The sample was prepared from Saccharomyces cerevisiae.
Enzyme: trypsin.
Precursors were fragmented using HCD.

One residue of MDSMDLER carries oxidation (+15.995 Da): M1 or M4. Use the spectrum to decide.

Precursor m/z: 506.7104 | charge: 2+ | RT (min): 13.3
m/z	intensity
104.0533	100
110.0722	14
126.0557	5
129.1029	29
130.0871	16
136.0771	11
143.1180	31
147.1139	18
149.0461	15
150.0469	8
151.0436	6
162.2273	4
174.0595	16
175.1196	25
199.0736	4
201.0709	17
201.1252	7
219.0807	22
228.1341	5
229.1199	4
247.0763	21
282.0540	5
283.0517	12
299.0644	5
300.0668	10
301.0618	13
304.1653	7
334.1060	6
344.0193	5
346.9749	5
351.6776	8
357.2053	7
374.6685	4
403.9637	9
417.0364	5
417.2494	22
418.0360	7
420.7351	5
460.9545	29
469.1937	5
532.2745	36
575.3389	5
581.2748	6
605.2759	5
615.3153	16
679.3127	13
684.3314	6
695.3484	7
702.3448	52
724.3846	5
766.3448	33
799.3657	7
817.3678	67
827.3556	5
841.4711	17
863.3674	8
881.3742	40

Answer: M4 (MDSM(+15.99)DLER). b2 at 247.0763, y6 at 766.3448 and y7 at 881.3742 can be matched with the modification on M4, but not with it on M1.

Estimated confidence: secure, 99%
Assignments: 175.1196 y1, 304.1653 y2, 417.2494 y3, 532.2745 y4, 679.3127 y5, 766.3448 y6, 881.3742 y7, 247.0763 b2, 334.1060 b3, 615.3153 y5-CH4SO, 702.3448 y6-CH4SO, 374.6685 y6-H2O^2, 863.3674 y7-H2O, 219.0807 a2, 104.0533 M immonium